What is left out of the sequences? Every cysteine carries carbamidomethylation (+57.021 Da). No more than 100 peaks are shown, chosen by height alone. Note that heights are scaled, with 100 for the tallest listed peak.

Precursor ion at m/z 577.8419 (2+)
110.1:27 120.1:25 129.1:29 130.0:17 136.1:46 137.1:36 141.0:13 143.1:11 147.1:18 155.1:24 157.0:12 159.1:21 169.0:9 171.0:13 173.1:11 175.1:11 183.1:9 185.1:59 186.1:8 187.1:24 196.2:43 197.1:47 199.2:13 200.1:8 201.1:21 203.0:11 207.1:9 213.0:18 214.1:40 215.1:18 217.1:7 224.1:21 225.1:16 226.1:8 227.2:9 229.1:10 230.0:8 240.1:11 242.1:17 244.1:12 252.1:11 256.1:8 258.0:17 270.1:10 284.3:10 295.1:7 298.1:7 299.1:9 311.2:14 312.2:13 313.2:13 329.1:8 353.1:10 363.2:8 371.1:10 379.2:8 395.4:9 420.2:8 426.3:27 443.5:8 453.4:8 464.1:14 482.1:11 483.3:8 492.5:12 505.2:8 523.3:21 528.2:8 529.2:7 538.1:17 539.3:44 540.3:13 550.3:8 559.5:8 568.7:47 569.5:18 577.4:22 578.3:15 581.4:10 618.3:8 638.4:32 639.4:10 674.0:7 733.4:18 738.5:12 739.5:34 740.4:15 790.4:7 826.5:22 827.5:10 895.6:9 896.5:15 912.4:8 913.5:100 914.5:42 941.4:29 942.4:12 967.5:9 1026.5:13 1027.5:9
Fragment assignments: 185.1 [y(1)+], 214.1 [a(2)+], 224.1 [b(2)-H2O+], 242.1 [b(2)+], 295.1 [y(2)-H2O+], 311.2 [b(3)-H2O+], 313.2 [y(2)+], 329.1 [b(3)+], 426.3 [y(3)+], 539.3 [y(4)+], 540.3 [y(4)+ M+1], 568.7 [p-H2O++], 638.4 [y(5)+], 639.4 [y(5)+ M+1], 739.5 [y(6)+], 740.4 [y(6)+ M+1], 826.5 [y(7)+], 827.5 [y(7)+ M+1], 896.5 [y(8)-NH3+], 913.5 [y(8)+], 914.5 [y(8)+ M+1], 1026.5 [y(9)+], 1027.5 [y(9)+ M+1]
Putative IDs: {"QLSSTVLLQR[Label:13C(6)15N(4)]": "very strong"}
Precursor error: -0.2 ppm | Bonds covered: 9 of 9 | Order not shown by the fragments: none

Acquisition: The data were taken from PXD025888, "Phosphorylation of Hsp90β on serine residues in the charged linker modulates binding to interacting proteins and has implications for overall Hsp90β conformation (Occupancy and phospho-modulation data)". Taxonomy: Homo sapiens. The instrument used was Orbitrap Fusion. Fragment m/z values are accurate only to about 0.5.